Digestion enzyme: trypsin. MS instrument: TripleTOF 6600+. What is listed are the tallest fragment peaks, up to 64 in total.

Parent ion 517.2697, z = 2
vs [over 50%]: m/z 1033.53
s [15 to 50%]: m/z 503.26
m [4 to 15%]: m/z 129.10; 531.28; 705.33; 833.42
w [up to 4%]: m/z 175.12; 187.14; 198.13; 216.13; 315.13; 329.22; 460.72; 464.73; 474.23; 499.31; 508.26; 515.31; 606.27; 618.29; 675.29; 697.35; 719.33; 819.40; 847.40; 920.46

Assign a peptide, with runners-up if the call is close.
LSKSDPC(cam)VK
Confidence: 0.99
Other possibilities: none close

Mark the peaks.
y1-H2O 129.10
b3 329.22
y8++ 460.72
y4 503.26
precursor-H2O++ 508.26
b5 531.28
y5 618.29
y6 705.33
y7 833.42
y8 920.46
precursor 1033.53

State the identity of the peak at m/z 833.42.
What appears at m/z 833.42 is y7, namely the last 7 residues (KSDPCVK), charge 1+.

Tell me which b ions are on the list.
b3 and b5.

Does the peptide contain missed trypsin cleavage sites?
Yes, 1; the enzyme did not cut after K3.